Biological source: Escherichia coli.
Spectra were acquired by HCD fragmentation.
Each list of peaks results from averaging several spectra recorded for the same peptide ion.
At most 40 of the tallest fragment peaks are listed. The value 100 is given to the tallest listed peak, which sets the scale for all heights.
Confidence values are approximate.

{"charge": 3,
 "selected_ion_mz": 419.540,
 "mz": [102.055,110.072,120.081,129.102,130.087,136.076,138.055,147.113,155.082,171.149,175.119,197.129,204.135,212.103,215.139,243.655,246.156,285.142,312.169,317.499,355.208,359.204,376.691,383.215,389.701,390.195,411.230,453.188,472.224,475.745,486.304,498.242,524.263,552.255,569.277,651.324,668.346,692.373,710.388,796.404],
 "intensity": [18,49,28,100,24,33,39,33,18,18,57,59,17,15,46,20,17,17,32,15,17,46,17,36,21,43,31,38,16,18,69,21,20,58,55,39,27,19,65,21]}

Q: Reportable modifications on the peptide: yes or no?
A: Yes, specifically oxidation on M4.

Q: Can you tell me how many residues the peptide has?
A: Residues: 11.

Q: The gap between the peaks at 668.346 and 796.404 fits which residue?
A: Observed 128.058, residue mass 128.059, matched to glutamine (Q).

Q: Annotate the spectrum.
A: 175.119 is y1 +R, 246.156 is y2 +A, 383.215 is y3 +H, 498.242 is y4 +D, 569.277 is y5 +A, 285.142 is y5²⁺, 668.346 is y6 +V, 796.404 is y7 +Q, 472.224 is y8²⁺ +M[Oxidation], 552.255 is y5-NH3, 651.324 is y6-NH3, 389.701 is y7-H2O²⁺, 390.195 is y7-NH3²⁺, 102.055 is a1, 215.139 is a2, 110.072 is H immonium

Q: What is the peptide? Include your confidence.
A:
1. ELAM[Oxidation]QVADHAR [0.99]

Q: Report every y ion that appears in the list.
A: y1, y2, y3, y4, y5, y6, y7 and y8.

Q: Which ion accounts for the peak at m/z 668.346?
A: m/z 668.346 is y6: the last 6 residues (VADHAR), charge 1+.